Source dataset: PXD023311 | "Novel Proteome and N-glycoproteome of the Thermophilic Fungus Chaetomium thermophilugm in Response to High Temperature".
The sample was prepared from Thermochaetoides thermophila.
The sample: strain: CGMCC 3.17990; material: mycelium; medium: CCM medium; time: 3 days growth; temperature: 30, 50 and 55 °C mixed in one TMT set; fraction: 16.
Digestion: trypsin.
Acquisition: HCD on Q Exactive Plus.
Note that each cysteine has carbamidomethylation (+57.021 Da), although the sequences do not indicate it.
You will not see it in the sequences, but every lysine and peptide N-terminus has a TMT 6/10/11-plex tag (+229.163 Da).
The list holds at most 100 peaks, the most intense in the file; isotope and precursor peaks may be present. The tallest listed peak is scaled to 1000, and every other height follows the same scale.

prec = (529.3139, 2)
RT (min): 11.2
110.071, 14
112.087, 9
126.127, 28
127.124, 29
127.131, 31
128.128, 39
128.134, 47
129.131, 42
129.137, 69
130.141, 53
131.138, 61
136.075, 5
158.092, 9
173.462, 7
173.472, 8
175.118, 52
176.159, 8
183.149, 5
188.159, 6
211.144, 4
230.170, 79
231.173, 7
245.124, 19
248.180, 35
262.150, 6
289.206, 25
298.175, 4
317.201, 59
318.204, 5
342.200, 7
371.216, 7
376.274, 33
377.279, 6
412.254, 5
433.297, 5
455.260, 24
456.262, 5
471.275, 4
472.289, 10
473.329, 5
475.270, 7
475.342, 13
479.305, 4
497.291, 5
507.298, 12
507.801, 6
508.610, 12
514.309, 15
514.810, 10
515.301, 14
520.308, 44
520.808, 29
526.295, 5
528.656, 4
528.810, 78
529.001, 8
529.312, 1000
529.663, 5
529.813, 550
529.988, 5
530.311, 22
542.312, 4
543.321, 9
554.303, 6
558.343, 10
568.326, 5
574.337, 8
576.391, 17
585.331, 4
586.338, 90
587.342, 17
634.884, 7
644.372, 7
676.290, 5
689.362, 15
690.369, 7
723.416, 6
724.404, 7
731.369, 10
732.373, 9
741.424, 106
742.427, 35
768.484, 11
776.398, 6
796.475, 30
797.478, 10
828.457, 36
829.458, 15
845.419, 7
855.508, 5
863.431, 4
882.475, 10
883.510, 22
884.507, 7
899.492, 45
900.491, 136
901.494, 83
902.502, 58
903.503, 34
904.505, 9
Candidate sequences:
1. SPTAPLSR	0.99
PTMs: only the fixed ones
Calculated monoisotopic mass: 1056.6130 Da
Error: +0.2 ppm
Matched intensity: 76%
Source protein: High-temperature-induced dauer-formation protein (CTHT_0028520, G0S7R2)
Protein positions: 611-618
Organism: Chaetomium thermophilum
Neutral mass: 1056.613 Da
Order not shown by the fragments: P5-L6
Fragment ions: 112.087: imm. R-NH3, 126.127: reporter, 127.124: reporter, 127.131: reporter, 128.128: reporter, 128.134: reporter, 129.131: reporter, 129.137: reporter, 130.141: reporter, 131.138: reporter, 158.092: y1-NH3, 175.118: y1, 183.149: int(PL-CO), 211.144: int(PL), 230.170: intact tag, 231.173: intact tag iso1, 245.124: y2-NH3, 262.150: y2, 289.206: a1, 298.175: int(PLS), 317.201: b1, 318.204: b1 iso1, 371.216: y7(2+), 455.260: y4-NH3, 456.262: y4-NH3 iso1, 472.289: y4, 497.291: b3-H2O, 515.301: b3, 520.308: p-H2O(2+), 520.808: p-H2O(2+) iso1, 526.295: y5-NH3, 529.312: p(2+), 529.813: p(2+) iso1, 530.311: p(2+) iso2, 543.321: y5, 558.343: a4, 568.326: b4-H2O, 586.338: b4, 587.342: b4 iso1, 644.372: y6, 723.416: y7-H2O, 724.404: y7-NH3, 741.424: y7, 742.427: y7 iso1, 768.484: a6, 796.475: b6, 797.478: b6 iso1, 855.508: a7, 883.510: b7, 884.507: b7 iso1